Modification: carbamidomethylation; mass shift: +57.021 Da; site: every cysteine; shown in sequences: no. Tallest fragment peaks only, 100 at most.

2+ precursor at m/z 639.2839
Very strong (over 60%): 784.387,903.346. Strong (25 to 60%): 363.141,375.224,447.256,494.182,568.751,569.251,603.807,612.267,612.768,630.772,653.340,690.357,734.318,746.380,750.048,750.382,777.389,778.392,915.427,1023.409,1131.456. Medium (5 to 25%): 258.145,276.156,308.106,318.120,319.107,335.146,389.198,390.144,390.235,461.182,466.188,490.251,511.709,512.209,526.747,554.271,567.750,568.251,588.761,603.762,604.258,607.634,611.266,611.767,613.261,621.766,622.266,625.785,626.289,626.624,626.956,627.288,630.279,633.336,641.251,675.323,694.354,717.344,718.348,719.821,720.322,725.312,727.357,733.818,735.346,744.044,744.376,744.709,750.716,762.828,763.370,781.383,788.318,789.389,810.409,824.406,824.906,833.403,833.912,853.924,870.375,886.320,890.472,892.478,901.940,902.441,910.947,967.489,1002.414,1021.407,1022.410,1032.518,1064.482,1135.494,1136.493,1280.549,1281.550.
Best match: (-17.03)-QNHMFFDVEK, probability 0.99
Precursor mass error: -1.1 ppm
Protein: Aconitate hydratase A (acnA, P63433)
Protein positions: 346-355
Taxon: Staphylococcus aureus
Peaks accounted for:
* 784.387 = y6
* 903.346 = b7
* 915.427 = y7
* 363.141 = b3
* 630.772 = precursor-NH3(2+)
* 494.182 = b4
* 375.224 = y3
* 1131.456 = b9
* 1002.414 = b8
* 526.747 = y8(2+)
* 490.251 = y4
* 466.188 = a4
* 788.318 = b6
* 630.279 = precursor-H2O(2+)
* 335.146 = a3
* 886.320 = b7-NH3
* 258.145 = y2-H2O
* 276.156 = y2
* 641.251 = b5

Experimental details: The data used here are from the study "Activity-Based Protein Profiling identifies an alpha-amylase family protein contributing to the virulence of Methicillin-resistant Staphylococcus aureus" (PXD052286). Sample: Staphylococcus aureus. Recorded for this sample: strain: USA300 JE2; material: cells; medium: tryptic soy agar with 100 mM MgCl2; time: 24 h growth; extract: streptavidin enrichment of probe-labelled proteins. The protease here was trypsin. The fragmentation method was CID, and the measurements were made on LTQ Orbitrap.